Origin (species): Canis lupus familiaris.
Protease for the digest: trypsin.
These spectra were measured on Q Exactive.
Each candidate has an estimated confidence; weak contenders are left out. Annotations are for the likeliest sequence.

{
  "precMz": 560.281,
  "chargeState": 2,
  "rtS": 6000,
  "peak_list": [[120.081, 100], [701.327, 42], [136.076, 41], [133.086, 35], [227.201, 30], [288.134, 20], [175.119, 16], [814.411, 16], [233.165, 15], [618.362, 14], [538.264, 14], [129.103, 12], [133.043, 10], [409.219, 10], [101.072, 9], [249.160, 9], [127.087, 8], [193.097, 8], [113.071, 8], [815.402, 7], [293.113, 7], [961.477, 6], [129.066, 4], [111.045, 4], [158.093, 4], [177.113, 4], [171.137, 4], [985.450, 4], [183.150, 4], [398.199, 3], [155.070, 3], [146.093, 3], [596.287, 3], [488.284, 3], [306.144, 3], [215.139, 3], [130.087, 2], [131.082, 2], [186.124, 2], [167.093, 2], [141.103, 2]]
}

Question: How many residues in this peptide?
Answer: It has 9 residues.

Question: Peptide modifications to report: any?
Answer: No reportable modification.

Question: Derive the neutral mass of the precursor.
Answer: (m/z − 1.00728) × 2 = 1118.547 Da.

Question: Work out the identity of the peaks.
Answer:
  175.119 y1
  409.219 y3
  538.264 y4
  701.327 y5
  814.411 y6
  961.477 y7
  306.144 b3
  158.093 y1-NH3
  288.134 b3-H2O
  131.082 a2
  293.113 internal-YE
  120.081 immonium F
  136.076 immonium Y

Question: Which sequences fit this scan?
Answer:
#1 GTFLYEYAR [0.90]